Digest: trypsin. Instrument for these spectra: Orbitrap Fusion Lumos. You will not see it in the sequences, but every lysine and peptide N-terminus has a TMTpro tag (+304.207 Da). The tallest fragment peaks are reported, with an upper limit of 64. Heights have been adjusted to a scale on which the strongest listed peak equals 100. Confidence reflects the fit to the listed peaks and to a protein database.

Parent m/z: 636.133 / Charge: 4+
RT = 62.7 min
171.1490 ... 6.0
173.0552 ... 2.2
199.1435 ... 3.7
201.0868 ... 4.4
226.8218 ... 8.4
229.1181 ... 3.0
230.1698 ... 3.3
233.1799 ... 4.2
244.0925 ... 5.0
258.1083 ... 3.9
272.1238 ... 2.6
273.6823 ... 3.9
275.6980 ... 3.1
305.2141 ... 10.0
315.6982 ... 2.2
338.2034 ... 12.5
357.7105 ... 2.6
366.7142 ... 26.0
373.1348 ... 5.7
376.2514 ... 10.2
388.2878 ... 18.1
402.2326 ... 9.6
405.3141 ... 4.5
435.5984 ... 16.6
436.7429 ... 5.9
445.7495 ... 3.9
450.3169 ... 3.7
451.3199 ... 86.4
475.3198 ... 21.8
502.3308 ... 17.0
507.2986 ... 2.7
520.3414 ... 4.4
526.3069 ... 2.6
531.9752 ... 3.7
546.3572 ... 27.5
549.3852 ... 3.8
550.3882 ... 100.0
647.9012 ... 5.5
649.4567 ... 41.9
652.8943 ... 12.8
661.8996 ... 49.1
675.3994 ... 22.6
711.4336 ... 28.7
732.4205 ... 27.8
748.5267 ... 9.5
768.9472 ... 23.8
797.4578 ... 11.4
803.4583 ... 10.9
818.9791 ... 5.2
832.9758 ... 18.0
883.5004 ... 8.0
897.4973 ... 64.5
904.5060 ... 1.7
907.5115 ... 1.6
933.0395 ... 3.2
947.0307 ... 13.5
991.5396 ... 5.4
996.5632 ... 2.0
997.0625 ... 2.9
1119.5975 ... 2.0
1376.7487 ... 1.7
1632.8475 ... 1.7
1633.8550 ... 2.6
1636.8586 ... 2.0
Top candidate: AVAEGASKVDGAEVVVK (very high)
Mods: only the fixed ones
Monoisotopic mass: 2540.4995 Da
Explained intensity: 79%
Cleavages seen: 15 of 16
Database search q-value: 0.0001
Residues whose order the peaks leave open: S7-K8
Fragment assignments:
  550.3882 y2
  451.3199 y1
  897.4973 b13²⁺
  661.8996 b8²⁺
  649.4567 y3
  711.4336 b9²⁺
  732.4205 b5
  546.3572 b3
  768.9472 b10²⁺
  675.3994 b4
  475.3198 b2
  832.9758 b12²⁺
  502.3308 internal SK-H2O
  947.0307 b14²⁺
  652.8943 b8-H2O²⁺
  797.4578 b11²⁺
  803.4583 b6
  376.2514 b1
  305.2141 intact tag
  748.5267 y4
  171.1490 internal VV-CO
  373.1348 internal DGAE
  244.0925 internal DGA
  201.0868 internal AE
  520.3414 internal SK
  258.1083 internal AEG
  199.1435 internal VV
  275.6980 y2²⁺
  229.1181 internal EV
  997.0625 b15²⁺ M+1
  272.1238 internal VDG
  173.0552 internal DG
  996.5632 b15²⁺